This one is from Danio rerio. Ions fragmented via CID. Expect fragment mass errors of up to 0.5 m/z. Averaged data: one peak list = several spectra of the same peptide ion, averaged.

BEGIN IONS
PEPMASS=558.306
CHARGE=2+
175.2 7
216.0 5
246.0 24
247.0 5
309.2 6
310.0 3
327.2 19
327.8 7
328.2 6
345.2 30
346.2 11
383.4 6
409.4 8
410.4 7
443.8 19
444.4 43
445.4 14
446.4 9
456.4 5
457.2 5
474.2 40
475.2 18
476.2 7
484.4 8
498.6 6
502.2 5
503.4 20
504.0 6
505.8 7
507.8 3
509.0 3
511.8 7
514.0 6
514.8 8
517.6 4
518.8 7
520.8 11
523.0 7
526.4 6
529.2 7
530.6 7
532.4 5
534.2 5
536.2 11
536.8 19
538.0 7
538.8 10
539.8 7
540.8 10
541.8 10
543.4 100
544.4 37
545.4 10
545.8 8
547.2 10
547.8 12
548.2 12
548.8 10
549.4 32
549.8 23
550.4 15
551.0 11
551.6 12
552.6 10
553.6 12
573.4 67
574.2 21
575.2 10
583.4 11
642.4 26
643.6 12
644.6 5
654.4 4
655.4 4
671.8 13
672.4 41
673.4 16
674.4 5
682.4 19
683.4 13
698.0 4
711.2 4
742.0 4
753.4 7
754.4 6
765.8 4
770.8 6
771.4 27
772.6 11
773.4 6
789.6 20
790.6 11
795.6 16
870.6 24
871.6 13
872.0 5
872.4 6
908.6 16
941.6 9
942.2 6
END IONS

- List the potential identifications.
  DEVTGAVVVAR (0.99)

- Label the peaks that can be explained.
  175.2 -> y1+ | 246.0 -> y2+ | 345.2 -> y3+ | 444.4 -> y4+ | 543.4 -> y5+ | 502.2 -> b5+ | 573.4 -> b6+ | 672.4 -> b7+ | 771.4 -> b8+ | 870.6 -> b9+ | 941.6 -> b10+ | 526.4 -> y5-NH3+ | 753.4 -> b8-H2O+ | 549.4 -> prec-H2O++ | 544.4 -> y5+ 13C | 673.4 -> b7+ 13C

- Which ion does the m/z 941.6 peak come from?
  That's b10+ at m/z 941.6, in other words the first 10 residues (DEVTGAVVVA), charge 1+.

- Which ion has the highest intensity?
  m/z 543.4 is labelled y5+, which refers to the last 5 residues (VVVAR), charge 1+.

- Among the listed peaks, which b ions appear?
  b5, b6, b7, b8, b9 and b10.

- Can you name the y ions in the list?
  y1, y2, y3, y4 and y5.